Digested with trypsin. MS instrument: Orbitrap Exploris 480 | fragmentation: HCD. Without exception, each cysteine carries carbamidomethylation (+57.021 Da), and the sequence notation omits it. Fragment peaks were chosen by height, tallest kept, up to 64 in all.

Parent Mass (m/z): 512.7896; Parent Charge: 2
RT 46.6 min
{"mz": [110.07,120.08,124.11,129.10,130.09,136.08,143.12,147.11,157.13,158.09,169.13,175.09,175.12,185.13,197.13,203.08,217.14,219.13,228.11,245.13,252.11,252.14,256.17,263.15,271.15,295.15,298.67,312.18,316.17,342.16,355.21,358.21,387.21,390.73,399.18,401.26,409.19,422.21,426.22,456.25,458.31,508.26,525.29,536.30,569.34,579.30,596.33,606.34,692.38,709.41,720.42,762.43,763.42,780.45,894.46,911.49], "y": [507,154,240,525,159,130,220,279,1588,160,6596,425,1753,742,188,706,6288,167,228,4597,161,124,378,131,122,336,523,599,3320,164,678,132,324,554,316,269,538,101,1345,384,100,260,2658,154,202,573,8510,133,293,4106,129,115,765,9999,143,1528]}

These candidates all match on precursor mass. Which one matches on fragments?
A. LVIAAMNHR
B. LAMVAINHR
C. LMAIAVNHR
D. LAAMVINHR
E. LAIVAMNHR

Result: C, LMAIAVNHR. Match counts for b and y ions: 5 for A, 9 for B, 15 for C, 8 for D and 6 for E.

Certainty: confident
Fragment matches: 110.07 -> imm H; 157.13 -> int. AI-CO; 158.09 -> y1-NH3+; 175.09 -> int. MA-CO; 175.12 -> y1+; 185.13 -> int. AI; 203.08 -> int. MA; 217.14 -> a2+; 245.13 -> b2+; 252.11 -> int. NH; 256.17 -> int. AIA; 263.15 -> y4++; 295.15 -> y2-NH3+; 298.67 -> y5++; 312.18 -> y2+; 316.17 -> b3+; 355.21 -> y6++; 387.21 -> int. MAIA; 390.73 -> y7++; 409.19 -> y3-NH3+; 422.21 -> int. AVNH; 426.22 -> y3+; 456.25 -> y8++; 508.26 -> y4-NH3+; 525.29 -> y4+; 579.30 -> y5-NH3+; 596.33 -> y5+; 692.38 -> y6-NH3+; 709.41 -> y6+; 763.42 -> y7-NH3+; 780.45 -> y7+; 894.46 -> y8-NH3+; 911.49 -> y8+